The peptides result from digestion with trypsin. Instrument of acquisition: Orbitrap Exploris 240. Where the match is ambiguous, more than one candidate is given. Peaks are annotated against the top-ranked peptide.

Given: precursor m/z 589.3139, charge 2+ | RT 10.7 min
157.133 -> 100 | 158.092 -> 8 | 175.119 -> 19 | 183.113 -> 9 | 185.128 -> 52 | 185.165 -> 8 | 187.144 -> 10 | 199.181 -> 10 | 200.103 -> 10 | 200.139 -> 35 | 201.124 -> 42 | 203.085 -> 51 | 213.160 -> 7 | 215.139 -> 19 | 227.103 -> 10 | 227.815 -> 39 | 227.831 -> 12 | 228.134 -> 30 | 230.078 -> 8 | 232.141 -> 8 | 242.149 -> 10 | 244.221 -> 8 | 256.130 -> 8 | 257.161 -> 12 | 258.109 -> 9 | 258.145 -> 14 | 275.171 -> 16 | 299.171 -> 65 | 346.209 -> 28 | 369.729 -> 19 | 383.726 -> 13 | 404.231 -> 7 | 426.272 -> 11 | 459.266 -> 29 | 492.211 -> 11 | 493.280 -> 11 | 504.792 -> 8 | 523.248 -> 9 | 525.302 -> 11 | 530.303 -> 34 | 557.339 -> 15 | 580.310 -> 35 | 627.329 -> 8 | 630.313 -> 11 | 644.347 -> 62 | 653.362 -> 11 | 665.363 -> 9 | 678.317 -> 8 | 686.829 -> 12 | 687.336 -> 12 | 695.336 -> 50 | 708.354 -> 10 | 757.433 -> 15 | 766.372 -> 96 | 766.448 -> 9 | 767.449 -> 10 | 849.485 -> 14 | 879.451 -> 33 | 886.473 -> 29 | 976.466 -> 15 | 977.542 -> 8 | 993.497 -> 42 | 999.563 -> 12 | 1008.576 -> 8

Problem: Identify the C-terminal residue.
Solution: Lysine (K)

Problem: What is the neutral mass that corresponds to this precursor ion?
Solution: The expression (m/z − 1.00728) × 2 evaluates to 1176.613 Da.

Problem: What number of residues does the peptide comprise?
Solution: Number of residues: 11.

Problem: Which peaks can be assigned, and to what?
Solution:
mz,ion
157.13,a2
185.13,b2
200.10,int AQ
200.14,int LN-CO
228.13,int LN
257.16,y2-H2O
258.15,y2-NH3
275.17,y2
299.17,b3
346.21,y3
493.28,y4
580.31,y5
695.34,y6
766.37,y7
879.45,y8
976.47,y9-NH3
993.50,y9

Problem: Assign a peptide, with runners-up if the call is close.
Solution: ALNLADSFAQK
Match probability: 0.99

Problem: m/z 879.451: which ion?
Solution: m/z: 879.451 | Ion: y8 | Description: the last 8 residues (LADSFAQK), charge 1+

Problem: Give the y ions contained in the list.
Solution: y2, y3, y4, y5, y6, y7, y8 and y9.

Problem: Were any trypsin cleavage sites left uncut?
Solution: Missed cleavages: none.